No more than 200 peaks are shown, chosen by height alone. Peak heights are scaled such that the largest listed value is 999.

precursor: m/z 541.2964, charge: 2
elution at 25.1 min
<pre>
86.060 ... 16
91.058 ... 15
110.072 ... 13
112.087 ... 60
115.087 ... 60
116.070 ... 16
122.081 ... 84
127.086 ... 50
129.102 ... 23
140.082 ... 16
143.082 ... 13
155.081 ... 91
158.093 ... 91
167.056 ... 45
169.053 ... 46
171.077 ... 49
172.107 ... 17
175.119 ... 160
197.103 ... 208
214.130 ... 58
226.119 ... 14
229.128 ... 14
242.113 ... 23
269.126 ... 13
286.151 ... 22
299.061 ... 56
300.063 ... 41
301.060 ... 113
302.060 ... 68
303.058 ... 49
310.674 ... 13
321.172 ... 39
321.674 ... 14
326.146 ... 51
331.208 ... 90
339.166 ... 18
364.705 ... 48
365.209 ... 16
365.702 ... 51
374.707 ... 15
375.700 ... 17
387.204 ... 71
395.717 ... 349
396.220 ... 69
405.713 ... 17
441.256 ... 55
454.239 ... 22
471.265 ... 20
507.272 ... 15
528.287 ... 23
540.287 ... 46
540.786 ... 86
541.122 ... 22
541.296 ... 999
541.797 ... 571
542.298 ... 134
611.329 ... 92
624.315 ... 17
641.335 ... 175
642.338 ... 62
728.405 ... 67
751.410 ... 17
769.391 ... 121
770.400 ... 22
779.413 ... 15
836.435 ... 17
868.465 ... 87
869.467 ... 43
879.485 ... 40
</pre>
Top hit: GRVGAP[Oxidation]GPAGAR (90%)
Mods: oxidation on P6 | Molecular formula: C44H76N18O14 | Calculated monoisotopic mass: 1080.5788 Da | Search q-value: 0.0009 | Protein's organism: Homo sapiens | Measured neutral mass: 1080.578 Da
Fragment matches: 175.119 y1+, 471.265 y5+, 528.287 y6+, 641.335 y7+, 321.172 y7++, 769.391 y9+, 868.465 y10+, 214.130 b2+, 441.256 b5+, 611.329 b7+, 779.413 b9+, 836.435 b10+, 454.239 b11++, 158.093 y1-NH3+, 229.128 y2-NH3+, 286.151 y3-NH3+, 624.315 y7-NH3+, 197.103 b2-NH3+, 751.410 a9+, 541.296 prec++, 127.086 GP-CO internal, 143.082 P[Oxidation]G-CO internal, 155.081 GP internal, 171.077 P[Oxidation]G internal, 226.119 GPA internal, 242.113 GAP[Oxidation] internal, 339.166 AP[Oxidation]GP internal, 112.087 R-NH3 immonium, 321.674 y7++ 13C, 541.797 prec++ 13C, 542.298 prec++ 13C2, 642.338 y7+ 13C, 770.400 y9+ 13C, 869.467 y10+ 13C

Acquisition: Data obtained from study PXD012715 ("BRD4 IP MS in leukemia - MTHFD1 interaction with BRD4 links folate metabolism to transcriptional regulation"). Sample species: Homo sapiens. The sample: material: nuclear extract of leukemia cells; treatment: IgG control pull-down; extract: BRD4 immunopurification, on-bead digest. Digestion of the proteins employed trypsin. The peptide ions were fragmented by HCD; the mass spectrometer was Q Exactive.